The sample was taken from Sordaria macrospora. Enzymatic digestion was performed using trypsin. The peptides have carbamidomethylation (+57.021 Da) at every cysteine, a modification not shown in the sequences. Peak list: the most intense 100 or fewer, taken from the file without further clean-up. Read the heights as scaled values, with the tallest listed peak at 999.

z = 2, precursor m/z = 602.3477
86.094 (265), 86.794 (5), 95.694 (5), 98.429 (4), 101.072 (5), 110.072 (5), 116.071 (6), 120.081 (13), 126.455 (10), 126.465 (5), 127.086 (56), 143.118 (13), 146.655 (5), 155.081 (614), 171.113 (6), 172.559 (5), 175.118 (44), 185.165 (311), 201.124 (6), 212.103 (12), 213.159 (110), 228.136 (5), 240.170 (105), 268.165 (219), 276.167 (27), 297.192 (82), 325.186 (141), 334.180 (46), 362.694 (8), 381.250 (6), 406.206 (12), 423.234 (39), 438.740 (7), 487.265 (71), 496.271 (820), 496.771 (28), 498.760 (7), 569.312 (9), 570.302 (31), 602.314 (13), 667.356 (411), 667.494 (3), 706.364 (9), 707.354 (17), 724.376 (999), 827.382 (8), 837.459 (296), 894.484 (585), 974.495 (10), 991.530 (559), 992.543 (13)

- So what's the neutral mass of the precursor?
  1202.681 Da, which is the difference m/z − 1.00728 multiplied by 2.

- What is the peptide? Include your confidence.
  LVPGIGPFFTR [99%]

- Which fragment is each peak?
  86.094 = L/I immonium; 120.081 = F immonium; 127.086 = internal-PG-CO; 143.118 = internal-GI-CO; 155.081 = internal-PG; 171.113 = internal-GI; 175.118 = y1; 185.165 = a2; 213.159 = b2; 228.136 = internal-GIG; 268.165 = internal-PGI; 276.167 = y2; 325.186 = internal-PGIG; 334.180 = y5 2+; 362.694 = y6 2+; 406.206 = y3-NH3; 423.234 = y3; 438.740 = y8-H2O 2+; 487.265 = y9-H2O 2+; 496.271 = y9 2+; 496.771 = y9 2+ M+1; 570.302 = y4; 667.356 = y5; 706.364 = y6-H2O; 707.354 = y6-NH3; 724.376 = y6; 837.459 = y7; 894.484 = y8; 991.530 = y9

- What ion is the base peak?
  m/z 724.376: y6, the last 6 residues (GPFFTR), charge 1+.

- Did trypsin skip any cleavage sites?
  Count: 0.